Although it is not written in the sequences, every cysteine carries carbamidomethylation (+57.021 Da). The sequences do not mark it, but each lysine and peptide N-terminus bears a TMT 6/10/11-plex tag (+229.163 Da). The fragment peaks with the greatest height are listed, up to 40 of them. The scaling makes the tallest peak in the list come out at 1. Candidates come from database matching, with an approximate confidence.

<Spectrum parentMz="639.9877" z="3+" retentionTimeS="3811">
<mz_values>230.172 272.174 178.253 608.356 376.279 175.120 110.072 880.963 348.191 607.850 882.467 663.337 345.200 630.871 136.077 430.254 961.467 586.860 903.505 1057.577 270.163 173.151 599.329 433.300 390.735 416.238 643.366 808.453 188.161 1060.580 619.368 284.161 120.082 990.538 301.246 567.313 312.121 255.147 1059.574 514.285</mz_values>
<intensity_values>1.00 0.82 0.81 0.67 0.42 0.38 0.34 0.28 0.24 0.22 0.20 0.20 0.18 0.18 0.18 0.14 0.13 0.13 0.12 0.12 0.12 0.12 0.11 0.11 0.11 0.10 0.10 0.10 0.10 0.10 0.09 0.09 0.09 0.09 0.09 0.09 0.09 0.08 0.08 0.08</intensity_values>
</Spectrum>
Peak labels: 110.072: immonium H; 136.077: immonium Y; 175.120: y1; 230.172: tag ion; 255.147: y2-NH3; 272.174: y2; 284.161: b3++; 348.191: b5++; 430.254: b2; 567.313: b3; 808.453: b6; 990.538: b8-NH3
Best hit: EAHAGLAQM[+15.9949]YVDDPR, 0.90
Modifications: oxidation on M9; Elemental formula: C79[13C]4H129N22[15N]O27S; Theoretical neutral mass: 1916.9254 Da; Error: +8.3 ppm; Cleavages seen: 6 of 14; Taxon: Desulfitobacterium hafniense; Stretches of unproven order: E1-A2, A4-G5, A7-D13

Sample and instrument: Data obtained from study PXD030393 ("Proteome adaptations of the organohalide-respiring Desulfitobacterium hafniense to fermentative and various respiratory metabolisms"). Organism of origin: Desulfitobacterium hafniense DCB-2. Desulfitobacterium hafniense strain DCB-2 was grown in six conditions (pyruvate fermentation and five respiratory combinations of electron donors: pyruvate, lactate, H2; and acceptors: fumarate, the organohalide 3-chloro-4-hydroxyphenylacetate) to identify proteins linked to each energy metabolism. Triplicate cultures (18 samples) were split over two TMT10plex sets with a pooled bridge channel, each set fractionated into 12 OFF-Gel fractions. Recorded for this sample: strain: DCB-2; material: cells; extract: OFF-Gel peptide fraction; fraction: 01. Enzyme used for proteolysis: trypsin. Spectra from Orbitrap Fusion Lumos, fragmentation method HCD.